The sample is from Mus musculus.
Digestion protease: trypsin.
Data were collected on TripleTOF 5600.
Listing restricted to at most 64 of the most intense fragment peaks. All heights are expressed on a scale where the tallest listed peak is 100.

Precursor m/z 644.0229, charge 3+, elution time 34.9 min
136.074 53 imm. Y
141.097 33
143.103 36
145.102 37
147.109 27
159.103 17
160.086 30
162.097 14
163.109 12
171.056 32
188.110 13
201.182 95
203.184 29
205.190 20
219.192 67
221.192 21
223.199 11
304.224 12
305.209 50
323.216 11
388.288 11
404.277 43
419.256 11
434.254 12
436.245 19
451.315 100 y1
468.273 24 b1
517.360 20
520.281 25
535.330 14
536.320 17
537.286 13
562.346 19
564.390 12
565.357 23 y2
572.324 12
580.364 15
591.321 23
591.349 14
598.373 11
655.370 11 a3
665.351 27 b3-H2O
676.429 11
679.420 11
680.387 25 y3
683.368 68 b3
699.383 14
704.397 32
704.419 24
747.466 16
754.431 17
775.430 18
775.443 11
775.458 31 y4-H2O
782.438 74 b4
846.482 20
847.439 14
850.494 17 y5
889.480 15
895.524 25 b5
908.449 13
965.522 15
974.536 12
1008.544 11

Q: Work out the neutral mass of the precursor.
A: Subtract 1.00728 from the m/z and multiply the result by 3: 1929.047 Da.

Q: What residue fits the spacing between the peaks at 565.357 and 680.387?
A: Gap: 115.030 | Match: aspartate (D) | Residue mass: 115.027

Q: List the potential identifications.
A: (+304.21)-YSQVLANGLDNK(+304.21) [fairly high]

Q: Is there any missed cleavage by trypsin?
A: None.

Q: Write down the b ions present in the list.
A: b1, b3, b4 and b5.

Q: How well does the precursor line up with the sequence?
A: The expected m/z is 644.0333, making the error -16.2 ppm.

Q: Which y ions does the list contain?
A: y1, y2, y3 and y5.